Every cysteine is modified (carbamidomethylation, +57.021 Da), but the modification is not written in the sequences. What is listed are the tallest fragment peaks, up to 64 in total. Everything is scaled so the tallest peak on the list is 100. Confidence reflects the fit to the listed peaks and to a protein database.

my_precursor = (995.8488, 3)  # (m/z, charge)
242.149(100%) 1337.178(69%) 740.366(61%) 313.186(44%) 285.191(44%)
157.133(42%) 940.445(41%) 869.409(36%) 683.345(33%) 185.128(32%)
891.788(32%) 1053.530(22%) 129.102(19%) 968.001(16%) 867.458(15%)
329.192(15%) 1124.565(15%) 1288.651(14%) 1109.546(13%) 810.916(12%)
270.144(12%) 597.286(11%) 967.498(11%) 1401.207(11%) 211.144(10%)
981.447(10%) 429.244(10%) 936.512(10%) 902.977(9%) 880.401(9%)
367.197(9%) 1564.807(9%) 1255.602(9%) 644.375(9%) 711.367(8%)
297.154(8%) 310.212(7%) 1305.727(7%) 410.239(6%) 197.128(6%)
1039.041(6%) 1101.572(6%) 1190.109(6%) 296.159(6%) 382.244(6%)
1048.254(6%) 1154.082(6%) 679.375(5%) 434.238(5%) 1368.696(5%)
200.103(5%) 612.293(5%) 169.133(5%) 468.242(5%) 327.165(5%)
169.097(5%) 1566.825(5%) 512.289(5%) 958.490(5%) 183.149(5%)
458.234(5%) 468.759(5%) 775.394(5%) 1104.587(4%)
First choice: AIGAPPTATEGPETKPVLMALAEGPGAEGPR
Confidence: near certain, 99%
Other contenders: none close
Modified residues: none; Molecular formula: C130H213N35O43S; Calculated mass: 2984.5277 Da; Precursor error: -1.1 ppm; Matched intensity: 73%; Backbone bonds with an ion: 17 of 30; Source protein: Transcription intermediary factor 1-beta (TRIM28, Q13263); Taxon: Homo sapiens; Neutral mass: 2984.525 Da
Ion assignments: 329.19 y3, 458.23 y4, 683.35 y7, 740.37 y8, 869.41 y9, 940.45 y10, 1053.53 y11, 1124.57 y12, 1255.60 y13, 1368.70 y14, 1564.81 y16, 1039.04 y21^2+, 1154.08 y23^2+, 1288.65 y26^2+, 1337.18 y27^2+, 1401.21 y29^2+, 185.13 b2, 242.15 b3, 313.19 b4, 410.24 b5, 679.38 b8, 711.37 b15^2+, 958.49 b20-17^2+, 157.13 a2, 285.19 a4, 382.24 a5, 169.10 int AP, 169.13 int PV-28, 197.13 int PV, 270.14 int PTA, 296.16 int PPT, 310.21 int PVL, 367.20 int APPT, 468.24 int PPTAT, 512.29 int PVLMA, 597.29 int PPTATE

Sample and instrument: Organism(s): Homo sapiens. Experimental condition: method: strong cation exchange fractionation; extract: strong cation exchange peptide fraction; fraction: SCX fraction 5. MS/MS fragmentation: HCD.